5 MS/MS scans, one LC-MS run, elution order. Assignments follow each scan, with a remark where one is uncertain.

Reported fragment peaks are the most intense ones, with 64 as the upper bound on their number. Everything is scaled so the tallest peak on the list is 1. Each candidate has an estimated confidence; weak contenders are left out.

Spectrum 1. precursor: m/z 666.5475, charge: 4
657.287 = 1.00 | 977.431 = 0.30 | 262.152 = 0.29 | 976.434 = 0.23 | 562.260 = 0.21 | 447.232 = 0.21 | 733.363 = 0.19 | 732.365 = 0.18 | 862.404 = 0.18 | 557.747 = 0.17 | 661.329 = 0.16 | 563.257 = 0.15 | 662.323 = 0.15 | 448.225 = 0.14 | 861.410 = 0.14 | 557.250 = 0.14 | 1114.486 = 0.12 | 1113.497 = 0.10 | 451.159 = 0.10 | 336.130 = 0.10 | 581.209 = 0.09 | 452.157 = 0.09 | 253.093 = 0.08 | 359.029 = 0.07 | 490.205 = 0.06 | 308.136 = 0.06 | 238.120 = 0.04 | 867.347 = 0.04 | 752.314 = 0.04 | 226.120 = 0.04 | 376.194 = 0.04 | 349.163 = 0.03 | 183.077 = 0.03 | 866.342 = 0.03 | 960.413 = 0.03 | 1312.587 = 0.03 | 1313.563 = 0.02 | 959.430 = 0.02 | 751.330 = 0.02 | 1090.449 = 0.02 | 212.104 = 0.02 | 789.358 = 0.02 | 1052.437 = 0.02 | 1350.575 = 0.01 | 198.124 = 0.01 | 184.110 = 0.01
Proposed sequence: none found

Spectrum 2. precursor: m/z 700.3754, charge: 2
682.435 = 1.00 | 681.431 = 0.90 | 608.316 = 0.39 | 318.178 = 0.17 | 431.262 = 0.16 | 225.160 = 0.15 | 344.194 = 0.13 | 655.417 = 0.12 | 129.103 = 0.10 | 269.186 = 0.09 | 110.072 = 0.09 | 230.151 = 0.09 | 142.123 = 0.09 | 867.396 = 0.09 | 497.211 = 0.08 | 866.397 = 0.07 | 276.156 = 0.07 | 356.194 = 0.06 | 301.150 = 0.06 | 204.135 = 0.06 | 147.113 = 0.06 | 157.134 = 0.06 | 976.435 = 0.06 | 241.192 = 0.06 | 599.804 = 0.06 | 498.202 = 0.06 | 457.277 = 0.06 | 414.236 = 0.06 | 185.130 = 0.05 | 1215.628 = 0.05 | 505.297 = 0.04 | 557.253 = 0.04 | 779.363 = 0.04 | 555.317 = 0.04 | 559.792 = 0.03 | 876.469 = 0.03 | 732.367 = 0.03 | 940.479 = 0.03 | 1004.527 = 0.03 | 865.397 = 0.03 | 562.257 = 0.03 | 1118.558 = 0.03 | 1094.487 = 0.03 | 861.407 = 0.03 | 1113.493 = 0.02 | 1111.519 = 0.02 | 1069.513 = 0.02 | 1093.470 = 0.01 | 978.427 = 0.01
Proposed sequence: unknown

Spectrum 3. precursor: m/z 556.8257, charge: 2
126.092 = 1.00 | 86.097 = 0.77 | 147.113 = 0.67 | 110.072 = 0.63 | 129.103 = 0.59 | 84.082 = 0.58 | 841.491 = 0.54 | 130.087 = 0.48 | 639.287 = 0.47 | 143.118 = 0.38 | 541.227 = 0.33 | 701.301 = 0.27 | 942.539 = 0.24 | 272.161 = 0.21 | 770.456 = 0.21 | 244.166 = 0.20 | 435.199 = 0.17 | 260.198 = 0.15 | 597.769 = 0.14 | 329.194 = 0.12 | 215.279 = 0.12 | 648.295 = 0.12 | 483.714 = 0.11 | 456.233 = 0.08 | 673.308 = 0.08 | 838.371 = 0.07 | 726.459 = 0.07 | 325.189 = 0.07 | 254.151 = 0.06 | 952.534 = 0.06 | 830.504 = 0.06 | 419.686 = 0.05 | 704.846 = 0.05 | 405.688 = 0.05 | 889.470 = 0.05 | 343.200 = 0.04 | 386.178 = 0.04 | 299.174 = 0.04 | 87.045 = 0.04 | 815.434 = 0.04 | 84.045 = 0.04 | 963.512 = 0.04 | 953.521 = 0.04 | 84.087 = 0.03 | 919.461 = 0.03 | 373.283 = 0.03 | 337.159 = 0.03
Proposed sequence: none found

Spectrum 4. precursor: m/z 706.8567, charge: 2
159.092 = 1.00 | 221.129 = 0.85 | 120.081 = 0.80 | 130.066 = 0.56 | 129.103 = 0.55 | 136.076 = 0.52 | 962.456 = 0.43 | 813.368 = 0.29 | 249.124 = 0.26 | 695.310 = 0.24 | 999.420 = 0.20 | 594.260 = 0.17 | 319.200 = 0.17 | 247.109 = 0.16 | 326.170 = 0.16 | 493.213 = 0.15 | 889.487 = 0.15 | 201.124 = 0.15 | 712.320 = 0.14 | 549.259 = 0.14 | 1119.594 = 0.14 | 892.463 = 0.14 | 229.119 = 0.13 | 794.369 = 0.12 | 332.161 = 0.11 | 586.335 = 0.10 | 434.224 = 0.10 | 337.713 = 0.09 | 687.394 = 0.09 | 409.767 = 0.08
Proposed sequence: none found

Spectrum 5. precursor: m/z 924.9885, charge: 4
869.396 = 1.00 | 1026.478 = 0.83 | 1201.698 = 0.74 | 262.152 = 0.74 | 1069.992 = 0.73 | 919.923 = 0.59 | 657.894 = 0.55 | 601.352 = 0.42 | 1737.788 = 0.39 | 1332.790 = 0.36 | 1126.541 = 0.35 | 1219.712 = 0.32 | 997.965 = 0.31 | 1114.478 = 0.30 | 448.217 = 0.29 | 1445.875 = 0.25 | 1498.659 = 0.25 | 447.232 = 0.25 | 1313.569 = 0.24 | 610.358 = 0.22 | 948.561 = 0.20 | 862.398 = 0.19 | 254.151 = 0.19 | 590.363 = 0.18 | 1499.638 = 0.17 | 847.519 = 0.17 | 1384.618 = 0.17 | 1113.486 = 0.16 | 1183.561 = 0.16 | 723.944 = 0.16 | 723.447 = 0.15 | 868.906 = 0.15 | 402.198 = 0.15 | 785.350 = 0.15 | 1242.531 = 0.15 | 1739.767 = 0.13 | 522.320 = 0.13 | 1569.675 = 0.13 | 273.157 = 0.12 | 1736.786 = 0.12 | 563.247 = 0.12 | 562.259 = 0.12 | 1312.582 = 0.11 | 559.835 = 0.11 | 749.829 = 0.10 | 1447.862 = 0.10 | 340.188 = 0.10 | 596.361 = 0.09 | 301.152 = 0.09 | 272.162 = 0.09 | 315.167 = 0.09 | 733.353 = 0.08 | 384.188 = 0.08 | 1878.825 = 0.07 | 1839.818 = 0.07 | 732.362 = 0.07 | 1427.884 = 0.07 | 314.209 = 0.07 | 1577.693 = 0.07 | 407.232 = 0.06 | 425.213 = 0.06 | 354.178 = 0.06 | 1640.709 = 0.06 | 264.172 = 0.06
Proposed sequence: unidentified

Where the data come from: The sample derives from Plasmodium falciparum 3D7. Conditions of this sample: strain: 3D7. Enzymatic digestion was performed using trypsin. Instrument: Q Exactive HF-X (fragmentation by HCD).